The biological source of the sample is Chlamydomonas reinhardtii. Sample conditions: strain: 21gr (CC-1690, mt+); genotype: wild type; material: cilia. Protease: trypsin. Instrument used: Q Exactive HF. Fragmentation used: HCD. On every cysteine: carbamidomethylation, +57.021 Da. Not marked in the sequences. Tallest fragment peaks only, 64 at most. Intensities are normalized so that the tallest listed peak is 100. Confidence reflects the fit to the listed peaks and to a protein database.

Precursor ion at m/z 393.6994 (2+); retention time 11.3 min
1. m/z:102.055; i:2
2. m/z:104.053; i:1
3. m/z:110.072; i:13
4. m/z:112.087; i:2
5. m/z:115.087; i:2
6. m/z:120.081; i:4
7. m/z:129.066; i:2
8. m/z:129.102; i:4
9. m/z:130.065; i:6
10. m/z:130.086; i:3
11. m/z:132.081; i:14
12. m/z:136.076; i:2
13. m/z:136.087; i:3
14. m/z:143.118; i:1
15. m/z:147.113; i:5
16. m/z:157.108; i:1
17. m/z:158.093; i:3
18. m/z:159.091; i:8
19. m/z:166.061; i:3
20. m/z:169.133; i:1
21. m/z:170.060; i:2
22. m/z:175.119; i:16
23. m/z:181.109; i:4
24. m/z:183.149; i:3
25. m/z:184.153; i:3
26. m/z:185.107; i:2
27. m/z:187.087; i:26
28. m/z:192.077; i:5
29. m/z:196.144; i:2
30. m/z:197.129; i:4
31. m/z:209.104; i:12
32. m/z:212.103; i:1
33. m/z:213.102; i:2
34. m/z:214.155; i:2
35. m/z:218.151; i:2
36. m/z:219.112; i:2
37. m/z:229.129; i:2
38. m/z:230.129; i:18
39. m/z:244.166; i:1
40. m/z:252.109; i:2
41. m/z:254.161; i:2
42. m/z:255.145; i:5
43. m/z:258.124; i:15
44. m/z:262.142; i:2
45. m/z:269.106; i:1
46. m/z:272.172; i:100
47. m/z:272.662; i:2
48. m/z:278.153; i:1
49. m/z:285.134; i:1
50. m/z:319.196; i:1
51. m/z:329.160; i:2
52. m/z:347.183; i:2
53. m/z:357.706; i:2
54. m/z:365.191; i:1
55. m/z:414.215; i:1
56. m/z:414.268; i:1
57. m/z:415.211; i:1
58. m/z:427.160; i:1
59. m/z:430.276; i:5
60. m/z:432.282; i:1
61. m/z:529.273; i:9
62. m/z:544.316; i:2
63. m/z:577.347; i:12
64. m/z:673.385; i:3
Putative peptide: AWAADPR
Confidence: 90%
Molecular formula: C35H51N11O10
Bonds covered: 4 of 6
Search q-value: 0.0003
Protein: Uncharacterized protein (CHLRE_12g485000v5, A8JHR6)
Position in protein: 84-90
What each peak is: 112.087 Imm-R-NH3 | 157.108 y1-H2O | 158.093 y1-NH3 | 159.091 Imm-W | 175.119 y1 | 230.129 a2 | 254.161 y2-H2O | 255.145 y2-NH3 | 258.124 b2 | 272.172 y2 | 329.160 b3 | 529.273 y5